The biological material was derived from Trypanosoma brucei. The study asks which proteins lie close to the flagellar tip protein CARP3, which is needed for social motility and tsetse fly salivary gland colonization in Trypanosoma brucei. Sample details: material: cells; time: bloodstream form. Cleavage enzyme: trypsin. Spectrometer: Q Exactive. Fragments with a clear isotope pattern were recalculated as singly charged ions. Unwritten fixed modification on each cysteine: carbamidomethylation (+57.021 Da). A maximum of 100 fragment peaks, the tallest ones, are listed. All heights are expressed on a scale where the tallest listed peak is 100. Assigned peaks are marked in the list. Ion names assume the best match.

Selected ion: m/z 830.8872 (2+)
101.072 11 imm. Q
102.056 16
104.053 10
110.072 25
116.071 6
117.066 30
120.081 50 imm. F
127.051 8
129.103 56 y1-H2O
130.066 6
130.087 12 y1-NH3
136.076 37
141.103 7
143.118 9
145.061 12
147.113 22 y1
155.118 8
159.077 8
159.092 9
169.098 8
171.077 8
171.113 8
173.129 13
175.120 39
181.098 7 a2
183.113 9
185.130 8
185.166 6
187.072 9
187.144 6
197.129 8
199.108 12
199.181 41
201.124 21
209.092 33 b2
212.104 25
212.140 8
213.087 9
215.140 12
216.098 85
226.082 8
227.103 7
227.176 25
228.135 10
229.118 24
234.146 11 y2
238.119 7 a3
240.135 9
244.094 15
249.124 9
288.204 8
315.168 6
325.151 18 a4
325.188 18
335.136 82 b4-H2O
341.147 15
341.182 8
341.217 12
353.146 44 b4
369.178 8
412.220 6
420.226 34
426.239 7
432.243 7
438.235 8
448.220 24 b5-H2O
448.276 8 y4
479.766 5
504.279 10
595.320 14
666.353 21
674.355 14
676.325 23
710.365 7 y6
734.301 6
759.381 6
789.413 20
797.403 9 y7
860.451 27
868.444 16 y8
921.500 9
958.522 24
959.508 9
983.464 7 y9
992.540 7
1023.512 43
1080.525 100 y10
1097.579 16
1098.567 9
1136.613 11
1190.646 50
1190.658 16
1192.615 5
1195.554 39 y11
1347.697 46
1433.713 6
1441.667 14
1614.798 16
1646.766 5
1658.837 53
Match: [-17.0265]-QPGSIDPDASDFTLSK 0.99
Modified residues: cyclisation to pyroglutamate on the N-terminus; Theoretical neutral mass: 1659.7628 Da; Backbone bonds with an ion: 11 of 15; Source protein: Dynein heavy chain, putative (Tb11.02.0760, Q386I6); Organism: Trypanosoma brucei